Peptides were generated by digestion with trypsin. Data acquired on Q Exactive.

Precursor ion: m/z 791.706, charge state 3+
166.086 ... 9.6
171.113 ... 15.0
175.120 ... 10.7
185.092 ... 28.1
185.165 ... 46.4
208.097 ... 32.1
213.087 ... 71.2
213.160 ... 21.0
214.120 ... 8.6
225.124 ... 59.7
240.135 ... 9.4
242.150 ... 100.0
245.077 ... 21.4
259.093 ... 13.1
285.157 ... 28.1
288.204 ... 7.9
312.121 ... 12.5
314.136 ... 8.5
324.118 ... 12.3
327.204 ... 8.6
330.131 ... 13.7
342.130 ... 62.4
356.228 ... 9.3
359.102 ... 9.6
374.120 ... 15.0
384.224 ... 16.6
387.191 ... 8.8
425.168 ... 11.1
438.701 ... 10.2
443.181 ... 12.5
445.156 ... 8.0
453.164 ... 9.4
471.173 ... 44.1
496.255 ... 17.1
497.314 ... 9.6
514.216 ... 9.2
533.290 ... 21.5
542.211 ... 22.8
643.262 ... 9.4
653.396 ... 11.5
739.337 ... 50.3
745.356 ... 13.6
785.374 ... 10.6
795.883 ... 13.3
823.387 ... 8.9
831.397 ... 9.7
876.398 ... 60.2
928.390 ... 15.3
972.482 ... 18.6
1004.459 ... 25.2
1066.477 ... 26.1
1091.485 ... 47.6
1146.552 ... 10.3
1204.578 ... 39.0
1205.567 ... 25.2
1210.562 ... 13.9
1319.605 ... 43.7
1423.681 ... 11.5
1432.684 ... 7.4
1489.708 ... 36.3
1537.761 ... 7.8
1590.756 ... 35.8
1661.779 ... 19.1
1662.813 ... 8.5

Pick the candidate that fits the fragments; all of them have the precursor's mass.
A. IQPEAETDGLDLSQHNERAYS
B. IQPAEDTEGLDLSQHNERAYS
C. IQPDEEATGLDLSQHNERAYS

Answer: C

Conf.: 99%
Interpreted peaks: 171.11 = int. GL; 185.09 = int. PD-CO; 213.09 = int. PD; 225.12 = b2-NH3+; 242.15 = b2+; 245.08 = int. DE; 259.09 = int. EE; 312.12 = int. EEA-H2O; 324.12 = int. PDE-H2O; 330.13 = int. EEA; 342.13 = int. PDE; 374.12 = int. DEE; 387.19 = int. TGLD; 438.70 = y7++; 445.16 = int. DEEA; 471.17 = int. PDEE; 496.26 = y4+; 542.21 = int. PDEEA; 643.26 = int. PDEEAT; 739.34 = y6+; 745.36 = y13++; 795.88 = y14++; 831.40 = y15++; 876.40 = y7+; 1004.46 = y8+; 1066.48 = y19++; 1091.49 = y9+; 1204.58 = y10+; 1319.61 = y11+; 1432.68 = y12+; 1489.71 = y13+; 1590.76 = y14+; 1661.78 = y15+